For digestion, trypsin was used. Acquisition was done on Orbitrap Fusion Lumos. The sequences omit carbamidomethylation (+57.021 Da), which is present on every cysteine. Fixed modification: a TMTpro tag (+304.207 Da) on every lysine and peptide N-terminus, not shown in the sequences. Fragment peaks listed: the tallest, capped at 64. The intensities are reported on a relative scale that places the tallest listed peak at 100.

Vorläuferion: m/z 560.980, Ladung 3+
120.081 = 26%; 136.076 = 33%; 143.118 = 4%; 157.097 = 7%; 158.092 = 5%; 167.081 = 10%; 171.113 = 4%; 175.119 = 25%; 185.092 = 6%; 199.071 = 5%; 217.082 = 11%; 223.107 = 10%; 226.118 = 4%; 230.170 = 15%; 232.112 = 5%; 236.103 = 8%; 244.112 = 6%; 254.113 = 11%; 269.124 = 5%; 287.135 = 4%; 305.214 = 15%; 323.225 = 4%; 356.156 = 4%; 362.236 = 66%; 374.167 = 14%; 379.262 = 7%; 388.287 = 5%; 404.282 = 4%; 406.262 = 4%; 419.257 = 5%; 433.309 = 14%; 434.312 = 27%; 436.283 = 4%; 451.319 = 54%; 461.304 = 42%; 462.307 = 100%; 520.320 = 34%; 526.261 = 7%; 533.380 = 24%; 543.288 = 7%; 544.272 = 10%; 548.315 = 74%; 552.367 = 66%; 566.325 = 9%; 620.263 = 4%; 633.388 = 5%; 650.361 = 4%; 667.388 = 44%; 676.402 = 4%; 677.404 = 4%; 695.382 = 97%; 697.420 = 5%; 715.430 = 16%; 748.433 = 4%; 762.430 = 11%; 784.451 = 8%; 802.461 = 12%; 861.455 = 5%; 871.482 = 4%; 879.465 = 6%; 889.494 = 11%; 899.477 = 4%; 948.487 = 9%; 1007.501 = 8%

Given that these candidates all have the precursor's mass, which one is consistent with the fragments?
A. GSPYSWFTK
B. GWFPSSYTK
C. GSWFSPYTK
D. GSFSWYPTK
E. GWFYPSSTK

Answer: B, GWFPSSYTK.

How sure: 0.99
Labelled peaks:
* 120.08 = imm. F
* 136.08 = imm. Y
* 157.10 = internal PS-CO
* 167.08 = internal PS-H2O
* 185.09 = internal PS
* 305.21 = tag ion
* 362.24 = b1
* 433.31 = y1-H2O
* 451.32 = y1
* 520.32 = a2
* 548.32 = b2
* 552.37 = y2
* 667.39 = a3
* 695.38 = b3
* 697.42 = y3-H2O
* 715.43 = y3
* 784.45 = y4-H2O
* 802.46 = y4
* 861.46 = b5-H2O
* 871.48 = y5-H2O
* 879.47 = b5
* 889.49 = y5
* 948.49 = b6-H2O